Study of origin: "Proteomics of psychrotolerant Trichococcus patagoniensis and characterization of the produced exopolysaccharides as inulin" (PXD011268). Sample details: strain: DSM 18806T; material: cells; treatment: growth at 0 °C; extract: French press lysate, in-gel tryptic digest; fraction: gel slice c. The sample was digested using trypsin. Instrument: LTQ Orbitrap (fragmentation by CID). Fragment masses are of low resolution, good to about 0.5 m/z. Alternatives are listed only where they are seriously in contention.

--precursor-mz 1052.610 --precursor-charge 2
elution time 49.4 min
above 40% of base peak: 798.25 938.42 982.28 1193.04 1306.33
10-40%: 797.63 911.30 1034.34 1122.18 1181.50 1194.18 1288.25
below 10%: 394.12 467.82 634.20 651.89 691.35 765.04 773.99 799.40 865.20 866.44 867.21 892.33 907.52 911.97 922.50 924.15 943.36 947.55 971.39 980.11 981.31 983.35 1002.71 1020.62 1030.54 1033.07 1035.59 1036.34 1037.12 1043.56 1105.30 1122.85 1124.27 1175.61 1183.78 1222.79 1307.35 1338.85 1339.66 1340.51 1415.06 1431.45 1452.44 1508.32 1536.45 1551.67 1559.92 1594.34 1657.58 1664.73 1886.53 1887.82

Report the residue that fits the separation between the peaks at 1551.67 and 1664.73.
Between the peaks lies a gap of 113.06, matching leucine or isoleucine (L/I), for which the residue mass is 113.08.

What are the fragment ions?
ion	m/z
y8	798.25
y9	911.30
y10	982.28
y13	1181.50
y15	1339.66
y16	1452.44
y17	1551.67
y18	1664.73
y21++	938.42
b8	765.04
b9	866.44
b11	980.11
b13	1122.18
b15	1306.33
y11-NH3	1036.34
b7-H2O	634.20
b12-NH3	1034.34
b15-H2O	1288.25
p-H2O++	1043.56
y8 isotope	799.40
y10 isotope	983.35
b15 isotope	1307.35
y15 isotope	1340.51

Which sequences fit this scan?
1) DLPGGIVLTGGAAALPGVVDLAK | 0.99